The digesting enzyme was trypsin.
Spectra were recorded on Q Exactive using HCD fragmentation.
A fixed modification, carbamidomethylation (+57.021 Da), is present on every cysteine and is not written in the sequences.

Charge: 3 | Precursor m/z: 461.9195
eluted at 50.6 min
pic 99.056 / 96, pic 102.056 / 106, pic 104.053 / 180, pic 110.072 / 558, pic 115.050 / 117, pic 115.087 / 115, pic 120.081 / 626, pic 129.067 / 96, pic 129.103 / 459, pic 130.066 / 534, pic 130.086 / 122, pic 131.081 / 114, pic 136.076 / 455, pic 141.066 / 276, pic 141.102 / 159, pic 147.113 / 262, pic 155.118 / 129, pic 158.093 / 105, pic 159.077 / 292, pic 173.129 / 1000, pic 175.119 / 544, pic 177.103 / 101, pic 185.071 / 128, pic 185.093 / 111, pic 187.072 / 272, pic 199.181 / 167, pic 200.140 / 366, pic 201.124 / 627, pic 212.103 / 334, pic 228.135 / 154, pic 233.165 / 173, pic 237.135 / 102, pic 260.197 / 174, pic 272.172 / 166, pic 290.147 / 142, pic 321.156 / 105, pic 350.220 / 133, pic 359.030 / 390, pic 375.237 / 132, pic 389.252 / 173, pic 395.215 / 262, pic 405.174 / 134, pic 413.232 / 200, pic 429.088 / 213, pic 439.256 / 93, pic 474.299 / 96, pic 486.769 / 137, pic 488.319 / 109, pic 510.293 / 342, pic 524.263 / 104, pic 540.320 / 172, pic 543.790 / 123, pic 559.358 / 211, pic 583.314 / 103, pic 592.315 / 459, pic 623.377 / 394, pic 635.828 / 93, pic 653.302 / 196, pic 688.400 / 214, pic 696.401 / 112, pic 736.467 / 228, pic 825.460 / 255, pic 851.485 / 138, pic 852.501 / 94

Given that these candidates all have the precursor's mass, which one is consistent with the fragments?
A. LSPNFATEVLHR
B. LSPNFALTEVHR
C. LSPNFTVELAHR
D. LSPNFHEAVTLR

Answer: D, LSPNFHEAVTLR.

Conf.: 0.99
Labelled peaks: 173.13 a2 | 201.12 b2 | 120.08 immonium F | 110.07 immonium H | 175.12 y1 | 592.32 y10(2+) | 395.22 y10(3+) | 825.46 y7 | 688.40 y6 | 559.36 y5 | 413.23 y7(2+) | 389.25 y3 | 486.77 y8(2+) | 543.79 y9(2+) | 488.32 y4 | 102.06 immonium E | 158.09 y1-17 | 583.31 y10-18(2+) | 635.83 y11(2+)